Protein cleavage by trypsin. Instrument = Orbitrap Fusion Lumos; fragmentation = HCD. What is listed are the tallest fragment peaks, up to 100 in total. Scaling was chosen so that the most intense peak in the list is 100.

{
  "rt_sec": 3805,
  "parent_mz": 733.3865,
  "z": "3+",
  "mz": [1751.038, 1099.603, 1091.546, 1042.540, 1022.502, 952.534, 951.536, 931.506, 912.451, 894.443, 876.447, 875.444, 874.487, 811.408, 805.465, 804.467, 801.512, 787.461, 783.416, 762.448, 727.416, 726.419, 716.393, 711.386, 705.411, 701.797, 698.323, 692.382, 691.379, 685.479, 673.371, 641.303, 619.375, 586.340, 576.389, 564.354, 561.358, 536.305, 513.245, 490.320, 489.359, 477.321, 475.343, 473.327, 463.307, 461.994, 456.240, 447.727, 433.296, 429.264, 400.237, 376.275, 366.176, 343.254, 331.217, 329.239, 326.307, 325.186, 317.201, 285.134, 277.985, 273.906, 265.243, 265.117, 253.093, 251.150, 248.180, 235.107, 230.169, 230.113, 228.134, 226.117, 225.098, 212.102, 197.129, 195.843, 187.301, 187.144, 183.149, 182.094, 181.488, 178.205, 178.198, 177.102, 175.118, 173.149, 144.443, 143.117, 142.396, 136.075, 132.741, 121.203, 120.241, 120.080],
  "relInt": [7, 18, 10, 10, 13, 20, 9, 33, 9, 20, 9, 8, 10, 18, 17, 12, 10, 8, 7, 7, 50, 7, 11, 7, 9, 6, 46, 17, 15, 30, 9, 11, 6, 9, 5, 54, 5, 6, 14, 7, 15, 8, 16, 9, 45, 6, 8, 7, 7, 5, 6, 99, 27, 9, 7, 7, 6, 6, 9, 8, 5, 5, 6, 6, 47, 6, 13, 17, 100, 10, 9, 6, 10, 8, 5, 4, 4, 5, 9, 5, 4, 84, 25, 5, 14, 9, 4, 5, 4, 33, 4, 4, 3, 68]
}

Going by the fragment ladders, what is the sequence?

A neutral mass of 2197.138 Da follows from the precursor at m/z 733.3865 with charge 3+.

y series from the C-terminal end, starting value H2O + H+ (19.018):
y1 376.275: +357.257 = K(+229.16)
y2 463.307: +87.032 = S
y3 564.354: +101.047 = T
y4 727.416: +163.062 = Y
y5 874.487: +147.071 = F
y6 931.506: +57.019 = G
The gap from the last y ion to the whole peptide (MH+) is 1266.64, which corresponds to a stretch of undetermined residues

b ions in order from the N-terminus, measured from a proton (1.007):
b2 253.093: +252.086 = a gap, perhaps D + H
b3 366.176: +113.083 = L/I
b4 513.245: +147.069 = F
b5 641.303: +128.058 = Q
b6 698.323: +57.020 = G
b7 811.408: +113.085 = L/I
b8 912.451: +101.043 = T

Given the precursor mass, the b ion at 912.451 and the y ion at 931.506 break bonds that are 355.20 apart: a stretch of undetermined residues

Result: [gap 252.086]LFQGLT[gap 355.20]GFYTSK[TMT6plex], incomplete where a mass is shown. L = Leu or Ile.

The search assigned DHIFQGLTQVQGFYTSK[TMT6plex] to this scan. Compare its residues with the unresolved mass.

Gap 252.086 -> DH (252.086)
Gap 355.20 -> QVQ (355.186)
Peptide mass: 2197.137 Da (calculated).

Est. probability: 99%
Peak assignments: {"230.169": "tag ion", "376.275": "y1", "120.080": "Imm-F", "564.354": "y3", "727.416": "y4", "253.093": "b2", "698.323": "b6", "463.307": "y2", "931.506": "y6", "136.075": "Imm-Y", "366.176": "b3", "894.443": "b8-18", "811.408": "b7", "513.245": "b4", "1022.502": "b9-18", "641.303": "b5", "230.113": "int TQ", "1042.540": "y7-17", "874.487": "y5", "225.098": "a2", "228.134": "int QV", "912.451": "b8", "212.102": "int TQ-18", "783.416": "a7", "447.727": "b8-18^2", "251.150": "int HI", "265.117": "int YT"}